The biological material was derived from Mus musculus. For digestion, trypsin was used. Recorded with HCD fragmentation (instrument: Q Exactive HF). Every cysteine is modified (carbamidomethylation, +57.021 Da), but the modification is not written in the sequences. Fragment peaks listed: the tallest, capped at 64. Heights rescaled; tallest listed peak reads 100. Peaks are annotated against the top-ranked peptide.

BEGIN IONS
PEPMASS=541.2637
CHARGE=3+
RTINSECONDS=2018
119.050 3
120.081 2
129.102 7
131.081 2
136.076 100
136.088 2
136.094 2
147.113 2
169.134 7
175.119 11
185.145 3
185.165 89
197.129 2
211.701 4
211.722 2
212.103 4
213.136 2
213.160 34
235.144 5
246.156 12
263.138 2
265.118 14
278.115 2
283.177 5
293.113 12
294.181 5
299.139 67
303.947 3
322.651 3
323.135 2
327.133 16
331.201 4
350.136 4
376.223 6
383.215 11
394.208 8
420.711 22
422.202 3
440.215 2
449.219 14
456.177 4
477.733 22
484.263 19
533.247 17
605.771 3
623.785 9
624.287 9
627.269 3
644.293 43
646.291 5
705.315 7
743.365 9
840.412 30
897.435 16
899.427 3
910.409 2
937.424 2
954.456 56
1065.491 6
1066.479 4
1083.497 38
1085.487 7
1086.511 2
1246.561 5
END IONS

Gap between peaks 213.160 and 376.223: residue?
The residue mass of tyrosine (Y) is 163.063, which matches the gap of 163.063.

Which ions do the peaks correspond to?
y1 at 175.119, y2 at 246.156, y3 at 383.215, y4 at 484.263, y5 at 644.293, y5^2 at 322.651, y6 at 743.365, y7 at 840.412, y7^2 at 420.711, y8 at 897.435, y8^2 at 449.219, y9 at 954.456, y9^2 at 477.733, y10 at 1083.497, y11 at 1246.561, y11^2 at 623.785, y12^2 at 705.315, b2 at 213.160, b3 at 376.223, y5-NH3 at 627.269, y8-H2O^2 at 440.215, y9-NH3 at 937.424, y10-H2O at 1065.491, y10-NH3 at 1066.479, y10-H2O^2 at 533.247, a2 at 185.165, internal PV-CO at 169.134, internal PV at 197.129, internal GGP at 212.103, internal VY-CO at 235.144, internal VY at 263.138, internal YE-CO at 265.118, internal YE at 293.113, internal YY-CO at 299.139, internal YY at 327.133, internal YEG at 350.136, internal YYE at 456.177, imm Y at 136.076, y11^2 isotope at 624.287

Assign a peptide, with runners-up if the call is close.
LVYYEGGPVCTHAR 0.99

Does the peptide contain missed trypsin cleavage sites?
There are none.

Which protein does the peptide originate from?
Ryanodine receptor 1 (Ryr1, E9PZQ0), residues 245 to 258.